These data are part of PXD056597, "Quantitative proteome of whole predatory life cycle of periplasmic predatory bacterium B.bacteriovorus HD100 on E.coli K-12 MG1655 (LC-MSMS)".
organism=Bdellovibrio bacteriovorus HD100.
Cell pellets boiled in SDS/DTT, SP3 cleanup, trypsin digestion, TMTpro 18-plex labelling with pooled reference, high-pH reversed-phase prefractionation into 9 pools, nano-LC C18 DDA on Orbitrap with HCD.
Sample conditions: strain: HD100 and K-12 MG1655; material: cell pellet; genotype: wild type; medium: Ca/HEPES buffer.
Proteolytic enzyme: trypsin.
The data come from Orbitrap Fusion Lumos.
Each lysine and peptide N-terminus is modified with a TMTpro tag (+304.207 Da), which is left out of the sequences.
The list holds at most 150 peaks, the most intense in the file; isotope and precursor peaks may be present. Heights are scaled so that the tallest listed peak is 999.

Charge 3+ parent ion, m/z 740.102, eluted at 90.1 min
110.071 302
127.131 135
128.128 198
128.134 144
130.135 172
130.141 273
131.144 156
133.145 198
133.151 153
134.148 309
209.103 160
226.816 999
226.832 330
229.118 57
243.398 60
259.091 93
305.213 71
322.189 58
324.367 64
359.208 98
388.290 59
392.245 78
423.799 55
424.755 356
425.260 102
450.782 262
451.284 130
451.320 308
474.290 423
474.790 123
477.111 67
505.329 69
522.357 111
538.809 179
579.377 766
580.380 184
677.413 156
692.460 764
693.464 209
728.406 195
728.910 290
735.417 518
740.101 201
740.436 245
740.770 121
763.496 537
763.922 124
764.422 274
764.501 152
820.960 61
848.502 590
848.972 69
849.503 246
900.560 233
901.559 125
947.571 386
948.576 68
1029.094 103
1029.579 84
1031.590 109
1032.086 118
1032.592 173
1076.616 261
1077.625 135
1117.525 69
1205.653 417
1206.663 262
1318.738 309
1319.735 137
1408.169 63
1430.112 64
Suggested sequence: SITELVEEIHALGAK (confidence 99%)
Elemental formula: C87[13C]14H170N20[15N]4O30 | Calculated mass: 2217.2866 Da | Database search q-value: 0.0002 | Protein: HTH cro/C1-type domain-containing protein (Bd0247, Q6MR52) | Species: Bdellovibrio bacteriovorus | Measured neutral mass: 2217.284 Da | Residues whose order the peaks leave open: T3-E4
What each peak is:
| m/z | ion |
|---|---|
| 110.071 | immonium H |
| 127.131 | reporter |
| 128.128 | reporter |
| 128.134 | reporter |
| 130.135 | reporter |
| 130.141 | reporter |
| 131.144 | reporter |
| 133.145 | reporter |
| 133.151 | reporter |
| 134.148 | reporter |
| 209.103 | int. HA |
| 229.118 | int. VE |
| 259.091 | int. EE |
| 305.213 | whole tag |
| 322.189 | int. IHA |
| 392.245 | b1 |
| 450.782 | y6++ |
| 451.284 | y6++ M+1 |
| 451.320 | y1 |
| 505.329 | b2 |
| 522.357 | y2 |
| 579.377 | y3 |
| 580.380 | y3 M+1 |
| 692.460 | y4 |
| 693.464 | y4 M+1 |
| 728.406 | b10++ |
| 728.910 | b10++ M+1 |
| 735.417 | b4 |
| 740.101 | p+++ |
| 740.436 | p+++ M+1 |
| 740.770 | p+++ M+2 |
| 763.496 | y5 |
| 763.922 | b11++ |
| 764.501 | y5 M+1 |
| 848.502 | b5 |
| 848.972 | b13++ |
| 849.503 | b5 M+1 |
| 900.560 | y6 |
| 901.559 | y6 M+1 |
| 947.571 | b6 |
| 948.576 | b6 M+1 |
| 1076.616 | b7 |
| 1077.625 | b7 M+1 |
| 1205.653 | b8 |
| 1206.663 | b8 M+1 |
| 1318.738 | b9 |
| 1319.735 | b9 M+1 |